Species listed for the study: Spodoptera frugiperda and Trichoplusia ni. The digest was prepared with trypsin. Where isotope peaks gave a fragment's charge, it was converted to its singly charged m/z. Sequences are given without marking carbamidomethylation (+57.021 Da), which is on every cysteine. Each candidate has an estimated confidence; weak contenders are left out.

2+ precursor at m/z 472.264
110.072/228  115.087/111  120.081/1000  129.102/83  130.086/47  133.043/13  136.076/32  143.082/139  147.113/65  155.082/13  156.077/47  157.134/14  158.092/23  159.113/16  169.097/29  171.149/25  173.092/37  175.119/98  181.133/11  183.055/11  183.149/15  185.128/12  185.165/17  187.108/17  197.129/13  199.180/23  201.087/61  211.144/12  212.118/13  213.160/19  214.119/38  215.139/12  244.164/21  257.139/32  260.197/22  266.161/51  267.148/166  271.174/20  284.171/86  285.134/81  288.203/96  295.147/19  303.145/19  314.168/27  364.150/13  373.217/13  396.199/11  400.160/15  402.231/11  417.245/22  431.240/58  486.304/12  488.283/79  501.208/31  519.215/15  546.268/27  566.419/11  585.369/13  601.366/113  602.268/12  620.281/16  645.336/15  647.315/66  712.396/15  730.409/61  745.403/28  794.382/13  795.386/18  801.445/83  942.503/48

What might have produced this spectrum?
AAAELAELR (99%)

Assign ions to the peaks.
y1 = 175.119 | y2 = 288.203 | y3 = 417.245 | y4 = 488.283 | y5 = 601.366 | y6 = 730.409 | y7 = 801.445 | b2 = 143.082 | b3 = 214.119 | y1-NH3 = 158.092 | y2-NH3 = 271.174 | y6-H2O = 712.396 | a2 = 115.087 | internal-AEL = 314.168

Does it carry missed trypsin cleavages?
None present.

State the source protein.
SFRICE_001621 (SFRICE_001621, A0A2H1VK63, Spodoptera frugiperda), residues 424 to 432; it is shared, with other genes numbering 2.